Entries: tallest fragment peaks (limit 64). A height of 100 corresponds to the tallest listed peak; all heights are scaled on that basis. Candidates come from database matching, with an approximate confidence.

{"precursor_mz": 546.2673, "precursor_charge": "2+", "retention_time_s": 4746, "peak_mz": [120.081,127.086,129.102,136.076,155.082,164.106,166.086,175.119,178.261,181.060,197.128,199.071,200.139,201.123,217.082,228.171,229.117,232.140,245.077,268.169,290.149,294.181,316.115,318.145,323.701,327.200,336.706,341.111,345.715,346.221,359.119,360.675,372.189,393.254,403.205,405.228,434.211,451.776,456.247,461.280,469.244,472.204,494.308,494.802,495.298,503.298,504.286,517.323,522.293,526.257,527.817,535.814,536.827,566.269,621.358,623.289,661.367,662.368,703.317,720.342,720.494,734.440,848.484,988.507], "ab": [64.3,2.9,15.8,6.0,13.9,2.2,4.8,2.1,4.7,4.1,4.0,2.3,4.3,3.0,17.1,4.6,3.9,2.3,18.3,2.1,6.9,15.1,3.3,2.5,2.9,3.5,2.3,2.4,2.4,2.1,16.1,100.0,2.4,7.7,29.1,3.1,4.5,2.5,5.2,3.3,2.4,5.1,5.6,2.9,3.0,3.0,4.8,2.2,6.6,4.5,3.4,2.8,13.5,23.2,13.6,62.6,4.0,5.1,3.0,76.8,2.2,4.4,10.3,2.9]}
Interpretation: (pyro)-QLFPGYGNGR, probability 0.99
Formula: C50H70N14O14; Precursor mass error: +0.4 ppm; Order not fixed by the main ion series: Q1-L2, G7-N8
Peaks accounted for: 175.119 is y1 | 232.140 is y2 | 403.205 is y4 | 566.269 is y5 | 623.289 is y6 | 720.342 is y7 | 360.675 is y7(2+) | 434.211 is y8(2+) | 372.189 is b3 | 469.244 is b4 | 703.317 is y7-NH3 | 197.128 is a2 | 127.086 is internal-PG-CO | 155.082 is internal-PG | 318.145 is internal-PGY | 120.081 is imm(F) | 136.076 is imm(Y)
Probable second peptide in the scan: DENLVEVKF, charge 2, m/z 546.78; its peaks: 166.086 is y1 | 245.077 is b2 | 294.181 is y2 | 359.119 is b3 | 472.204 is b4 | 522.293 is y4 | 621.358 is y5 | 734.440 is y6 | 848.484 is y7

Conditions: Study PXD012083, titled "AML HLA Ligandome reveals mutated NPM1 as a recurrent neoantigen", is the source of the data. The sample was sourced from Homo sapiens. Conditions of this sample: clinical group: acute myeloid leukemia; extract: HLA-bound peptides (immunoprecipitation). Prep note: protease digestion skipped. Fragmentation was carried out by HCD.